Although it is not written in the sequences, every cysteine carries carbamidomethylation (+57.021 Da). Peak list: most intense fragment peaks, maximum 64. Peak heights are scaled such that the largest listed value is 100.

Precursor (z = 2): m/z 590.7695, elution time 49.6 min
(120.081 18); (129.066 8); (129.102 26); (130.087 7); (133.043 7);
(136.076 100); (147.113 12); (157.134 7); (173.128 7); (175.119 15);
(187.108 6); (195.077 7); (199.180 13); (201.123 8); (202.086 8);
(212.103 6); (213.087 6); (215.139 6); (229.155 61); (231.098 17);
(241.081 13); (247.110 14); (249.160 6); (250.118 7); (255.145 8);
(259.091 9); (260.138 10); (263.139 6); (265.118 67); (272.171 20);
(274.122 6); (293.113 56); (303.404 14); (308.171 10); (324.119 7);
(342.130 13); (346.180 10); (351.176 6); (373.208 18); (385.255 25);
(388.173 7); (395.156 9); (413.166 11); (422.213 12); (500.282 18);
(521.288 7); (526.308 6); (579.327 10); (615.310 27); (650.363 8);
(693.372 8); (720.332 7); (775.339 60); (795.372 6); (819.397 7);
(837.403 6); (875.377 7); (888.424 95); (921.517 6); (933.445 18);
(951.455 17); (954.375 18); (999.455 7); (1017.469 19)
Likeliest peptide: YELCDDLPR
Match confidence: very high
Elemental formula: C50H77N13O18S
Mass error: +1.2 ppm
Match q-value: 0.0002
Measured neutral mass: 1179.524 Da
Residues the ladder does not order: none
Peak identities: 175.119 (y1), 272.171 (y2), 385.255 (y3), 500.282 (y4), 615.310 (y5), 775.339 (y6), 388.173 (y6²⁺), 888.424 (y7), 1017.469 (y8), 293.113 (b2), 255.145 (y2-NH3), 999.455 (y8-H2O), 265.118 (a2), 274.122 (LC internal), 133.043 (imm(C(cam))), 136.076 (imm(Y))

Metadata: Digestion: trypsin. Fragmentation | HCD.